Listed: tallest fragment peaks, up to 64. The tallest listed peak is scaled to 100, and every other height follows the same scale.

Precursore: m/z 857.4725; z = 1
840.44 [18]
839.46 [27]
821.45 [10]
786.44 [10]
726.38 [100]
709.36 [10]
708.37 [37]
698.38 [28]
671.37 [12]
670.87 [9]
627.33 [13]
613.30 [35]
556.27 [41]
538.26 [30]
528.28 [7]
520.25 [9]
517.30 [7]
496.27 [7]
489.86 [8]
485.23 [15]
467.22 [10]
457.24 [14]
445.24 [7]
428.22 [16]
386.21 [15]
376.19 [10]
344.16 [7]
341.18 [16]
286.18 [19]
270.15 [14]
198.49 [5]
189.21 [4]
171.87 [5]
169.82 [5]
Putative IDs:
* APTASQGLL: near certain, 98%
Modifications: none; Calculated mass: 856.4654 Da; Intensity explained: 69%; Backbone bonds with an ion: 7 of 8; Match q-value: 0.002; Source protein: TBC1 domain family member 9B (TBC1D9B, Q66K14); Location: 448-456; Species: Homo sapiens; Neutral mass: 856.465 Da; Order not shown by the fragments: P2-T3
Peak labels: b3 270.15 | b4 341.18 | int(ASQG) 344.16 | int(SQGL) 386.21 | b5 428.22 | y5 517.30 | a6 528.28 | b6-H2O 538.26 | b6 556.27 | b7 613.30 | y7-H2O 671.37 | b8-H2O 708.37 | b8-NH3 709.36 | b8 726.38 | y8 786.44 | parent-H2O 839.46 | parent-NH3 840.44

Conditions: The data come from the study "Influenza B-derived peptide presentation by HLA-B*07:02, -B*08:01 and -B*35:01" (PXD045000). organism=Homo sapiens. The peptides were analyzed without enzymatic digestion. MS used: Q Exactive.